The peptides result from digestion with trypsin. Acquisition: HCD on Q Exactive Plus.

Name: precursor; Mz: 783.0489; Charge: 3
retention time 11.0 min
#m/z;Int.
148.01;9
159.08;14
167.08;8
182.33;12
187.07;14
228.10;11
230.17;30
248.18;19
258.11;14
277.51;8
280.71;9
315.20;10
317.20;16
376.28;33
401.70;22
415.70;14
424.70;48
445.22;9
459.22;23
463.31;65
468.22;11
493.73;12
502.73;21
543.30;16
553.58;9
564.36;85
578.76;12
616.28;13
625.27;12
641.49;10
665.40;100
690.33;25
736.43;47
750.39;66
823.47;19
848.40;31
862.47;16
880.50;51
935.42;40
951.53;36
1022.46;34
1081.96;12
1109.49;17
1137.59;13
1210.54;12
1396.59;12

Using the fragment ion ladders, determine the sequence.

In neutral form, the 3+ precursor at m/z 783.0489 has a mass of 2346.125 Da.

y ions read from the C-terminal end; the starting point is water plus a proton (19.018):
y1 376.28: +357.26 = K(+229.16)
y2 463.31: +87.03 = S
y3 564.36: +101.05 = T
y4 665.40: +101.04 = T
y5 736.43: +71.03 = A
y6 823.47: +87.04 = S
y7 880.50: +57.03 = G
y8 951.53: +71.03 = A
y? 1137.59: +186.06 = tentatively W, or A + D, or E + G, order unknown
From the end of the y ladder to the whole peptide (MH+): 1209.54 = a gap (residues unknown)

The b-ion series, read from the N-terminus, with a start of 1.007 (one proton):
b1 317.20: +316.19 = S with the terminal +229.16
b3 543.30: +226.10 = tentatively E + P, order unknown
b4 690.33: +147.03 = M(+15.99)
b6 848.40: +158.07 = tentatively A + S, or G + T, order unknown
b7 935.42: +87.02 = S
b8 1022.46: +87.04 = S
b9 1109.49: +87.03 = S
b10 1210.54: +101.05 = T
b12 1396.59: +186.05 = tentatively A + D, or E + G, order unknown

These steps get as far as [TMT6plex]-S[gap 226.10]M[Oxidation][gap 158.07]SSST[gap 186.05]AGSATTSK[TMT6plex], leaving the gaps open.

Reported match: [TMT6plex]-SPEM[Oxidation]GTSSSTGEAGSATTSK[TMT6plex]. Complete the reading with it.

PE weighs 226.095, for the gap of 226.10.
GT weighs 158.069, for the gap of 158.07.
GE weighs 186.064, for the gap of 186.05.
Calculated mass 2346.126 Da; observed 2346.125 Da.

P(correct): 99%
Labelled peaks: 159.08: internal GT | 187.07: internal GE | 230.17: tag ion | 258.11: internal GEA | 317.20: b(1) | 376.28: y(1) | 463.31: y(2) | 543.30: b(3) | 564.36: y(3) | 665.40: y(4) | 690.33: b(4) | 736.43: y(5) | 823.47: y(6) | 848.40: b(6) | 862.47: y(7)-18 | 880.50: y(7) | 935.42: b(7) | 951.53: y(8) | 1022.46: b(8) | 1109.49: b(9) | 1137.59: y(10) | 1210.54: b(10) | 1396.59: b(12)